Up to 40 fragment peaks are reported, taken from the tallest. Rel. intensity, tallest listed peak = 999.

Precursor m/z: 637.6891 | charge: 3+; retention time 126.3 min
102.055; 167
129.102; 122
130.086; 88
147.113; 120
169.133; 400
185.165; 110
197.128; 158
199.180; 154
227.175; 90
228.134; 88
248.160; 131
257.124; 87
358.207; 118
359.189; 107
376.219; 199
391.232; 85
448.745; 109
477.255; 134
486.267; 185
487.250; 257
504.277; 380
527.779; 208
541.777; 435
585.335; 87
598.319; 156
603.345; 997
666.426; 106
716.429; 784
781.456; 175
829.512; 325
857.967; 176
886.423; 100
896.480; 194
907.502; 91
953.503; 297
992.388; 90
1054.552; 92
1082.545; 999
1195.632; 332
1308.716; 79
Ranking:
1) PVTRVLDDGELLVQQTK	99%
Mods: none | Monoisotopic mass: 1910.0473 Da | Error: -1.0 ppm | Explained intensity: 94% | Bond coverage: 13 of 16 | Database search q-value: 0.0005 | Protein match: Vesicle-fusing ATPase (NSF, P46459) | Location: 513-529 | Neutral mass: 1910.045 Da | Specificity: one end was not made by the enzyme | Order taken from the database: T3-L6
Peak labels: 1082.55: b10, 603.35: y5, 716.43: y6, 541.78: b10 2+, 169.13: a2, 504.28: y4, 1195.63: b11, 829.51: y7, 953.50: b9, 487.25: y4-NH3, 376.22: y3, 896.48: b8, 486.27: y4-H2O, 857.97: y15 2+, 781.46: b7, 102.06: Imm-E, 197.13: b2, 598.32: b11 2+, 199.18: int(LL-CO), 477.26: b9 2+, 248.16: y2, 129.10: y1-H2O, 147.11: y1, 358.21: y3-H2O, 448.75: b8 2+, 359.19: y3-NH3, 666.43: b6, 1054.55: a10, 907.50: y16 2+, 227.18: int(LL), 130.09: y1-NH3, 228.13: int(VQ), 257.12: int(QQ), 585.34: y5-H2O, 391.23: b7 2+, 1308.72: b12

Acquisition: The analysed material came from Homo sapiens. Digestion was done with trypsin. How were the ions fragmented? By HCD.